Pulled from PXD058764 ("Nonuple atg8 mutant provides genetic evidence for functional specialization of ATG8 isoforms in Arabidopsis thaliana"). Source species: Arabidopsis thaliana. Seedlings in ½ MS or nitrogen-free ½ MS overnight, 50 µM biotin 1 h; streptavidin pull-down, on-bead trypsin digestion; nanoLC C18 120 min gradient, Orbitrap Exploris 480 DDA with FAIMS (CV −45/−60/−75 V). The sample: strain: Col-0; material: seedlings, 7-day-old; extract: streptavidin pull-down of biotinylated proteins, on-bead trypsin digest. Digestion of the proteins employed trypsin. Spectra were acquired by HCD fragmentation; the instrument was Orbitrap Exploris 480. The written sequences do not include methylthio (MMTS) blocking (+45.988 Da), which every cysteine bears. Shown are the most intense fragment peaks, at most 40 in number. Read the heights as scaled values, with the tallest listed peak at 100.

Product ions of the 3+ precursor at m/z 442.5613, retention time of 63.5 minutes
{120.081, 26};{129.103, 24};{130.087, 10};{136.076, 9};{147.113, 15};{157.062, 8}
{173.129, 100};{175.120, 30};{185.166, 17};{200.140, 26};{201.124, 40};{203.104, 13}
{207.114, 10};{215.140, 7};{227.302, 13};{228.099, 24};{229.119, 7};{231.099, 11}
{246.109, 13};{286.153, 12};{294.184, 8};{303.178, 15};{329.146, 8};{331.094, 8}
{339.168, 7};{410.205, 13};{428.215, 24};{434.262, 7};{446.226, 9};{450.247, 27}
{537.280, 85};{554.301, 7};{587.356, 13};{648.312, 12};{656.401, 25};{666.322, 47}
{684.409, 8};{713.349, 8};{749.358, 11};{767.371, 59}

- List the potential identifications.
  TVSSAITESFQR
ID confidence: 99%
Runners-up: n/a

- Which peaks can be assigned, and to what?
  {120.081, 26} F immonium;{129.103, 24} unassigned;{130.087, 10} unassigned;{136.076, 9} unassigned;{147.113, 15} unassigned;{157.062, 8} unassigned
{173.129, 100} a2;{175.120, 30} y1;{185.166, 17} unassigned;{200.140, 26} unassigned;{201.124, 40} b2;{203.104, 13} int TE-CO
{207.114, 10} unassigned;{215.140, 7} int IT;{227.302, 13} unassigned;{228.099, 24} int SSA-H2O;{229.119, 7} unassigned;{231.099, 11} int TE
{246.109, 13} int SSA;{286.153, 12} y2-NH3;{294.184, 8} unassigned;{303.178, 15} y2;{329.146, 8} unassigned;{331.094, 8} unassigned
{339.168, 7} unassigned;{410.205, 13} unassigned;{428.215, 24} b5-H2O;{434.262, 7} unassigned;{446.226, 9} b5;{450.247, 27} y3
{537.280, 85} y4;{554.301, 7} unassigned;{587.356, 13} unassigned;{648.312, 12} y5-H2O;{656.401, 25} unassigned;{666.322, 47} y5
{684.409, 8} unassigned;{713.349, 8} unassigned;{749.358, 11} y6-H2O;{767.371, 59} y6

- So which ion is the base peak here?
  The signal at m/z 173.129 is annotated a2: the first 2 residues (TV), charge 1+, minus CO.

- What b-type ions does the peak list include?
  b2 and b5.

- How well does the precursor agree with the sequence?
  theoretical_mz=442.5614; error=-0.2 ppm.